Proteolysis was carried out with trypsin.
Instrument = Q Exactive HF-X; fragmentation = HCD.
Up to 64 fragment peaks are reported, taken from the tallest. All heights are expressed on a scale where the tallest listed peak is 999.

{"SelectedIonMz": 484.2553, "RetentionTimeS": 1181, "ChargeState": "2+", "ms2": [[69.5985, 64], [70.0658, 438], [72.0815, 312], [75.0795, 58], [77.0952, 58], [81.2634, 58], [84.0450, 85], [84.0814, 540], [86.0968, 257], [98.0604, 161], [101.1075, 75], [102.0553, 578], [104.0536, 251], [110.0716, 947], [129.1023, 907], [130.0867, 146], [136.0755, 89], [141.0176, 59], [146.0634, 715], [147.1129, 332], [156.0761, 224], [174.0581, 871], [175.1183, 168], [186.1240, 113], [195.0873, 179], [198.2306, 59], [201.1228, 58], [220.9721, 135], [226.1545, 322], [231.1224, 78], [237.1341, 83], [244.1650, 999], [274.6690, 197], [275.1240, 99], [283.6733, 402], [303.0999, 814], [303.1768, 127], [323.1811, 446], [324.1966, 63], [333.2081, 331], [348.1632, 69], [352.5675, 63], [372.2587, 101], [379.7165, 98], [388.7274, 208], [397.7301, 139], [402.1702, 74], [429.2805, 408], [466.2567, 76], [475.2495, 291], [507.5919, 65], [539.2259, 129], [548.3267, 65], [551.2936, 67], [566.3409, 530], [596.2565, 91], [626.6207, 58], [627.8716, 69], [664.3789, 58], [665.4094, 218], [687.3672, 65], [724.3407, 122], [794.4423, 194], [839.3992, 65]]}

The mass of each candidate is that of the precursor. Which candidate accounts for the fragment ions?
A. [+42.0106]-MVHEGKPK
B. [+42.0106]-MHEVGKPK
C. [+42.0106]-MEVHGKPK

Option: C; peptide: [+42.0106]-MEVHGKPK.

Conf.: confident, 99%
Peak identities: 147.11 = y1; 244.17 = y2; 372.26 = y3; 429.28 = y4; 566.34 = y5; 283.67 = y5²⁺; 665.41 = y6; 333.21 = y6²⁺; 794.44 = y7; 397.73 = y7²⁺; 174.06 = b1; 303.10 = b2; 402.17 = b3; 539.23 = b4; 596.26 = b5; 724.34 = b6; 129.10 = y1-H2O; 130.09 = y1-NH3; 226.15 = y2-H2O; 388.73 = y7-H2O²⁺; 146.06 = a1; 475.25 = p-H2O²⁺; 186.12 = internal-GK; 195.09 = internal-HG; 237.13 = internal-VH; 323.18 = internal-HGK; 70.07 = imm P; 72.08 = imm V; 84.05 = imm E-H2O; 84.08 = imm K-NH3; 101.11 = imm K; 102.06 = imm E; 104.05 = imm M; 110.07 = imm H